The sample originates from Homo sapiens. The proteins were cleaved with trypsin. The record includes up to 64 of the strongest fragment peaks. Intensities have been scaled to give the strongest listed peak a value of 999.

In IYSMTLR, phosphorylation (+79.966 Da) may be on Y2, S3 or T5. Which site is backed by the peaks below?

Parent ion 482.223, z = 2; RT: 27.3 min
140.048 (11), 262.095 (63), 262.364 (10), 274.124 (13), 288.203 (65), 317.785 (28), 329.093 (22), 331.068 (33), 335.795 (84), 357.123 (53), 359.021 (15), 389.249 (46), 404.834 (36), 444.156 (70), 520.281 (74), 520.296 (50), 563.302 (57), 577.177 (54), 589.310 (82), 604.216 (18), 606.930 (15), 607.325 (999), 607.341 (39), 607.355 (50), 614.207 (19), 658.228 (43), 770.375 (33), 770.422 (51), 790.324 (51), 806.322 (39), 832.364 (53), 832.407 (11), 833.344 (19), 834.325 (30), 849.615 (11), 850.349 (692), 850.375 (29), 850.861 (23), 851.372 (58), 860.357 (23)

The evidence from b(2) at 357.123 and y(5) at 607.325 fits Y2 and not S3. ion(s): b(2) at 357.123, b(3) at 444.156 and y(5) at 607.325 | fits: Y2 | does not fit: T5. The location is Y2: IY[Phospho]SMTLR.

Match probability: 0.99
Peaks accounted for: 288.20: y(2) +LR; 389.25: y(3) +T; 520.30: y(4) +M; 607.33: y(5) +S; 850.35: y(6) +Y[Phospho]; 357.12: b(2) +IY[Phospho]; 444.16: b(3) +S; 589.31: y(5)-H2O; 658.23: b(5)-H2O; 331.07: int Y[Phospho]S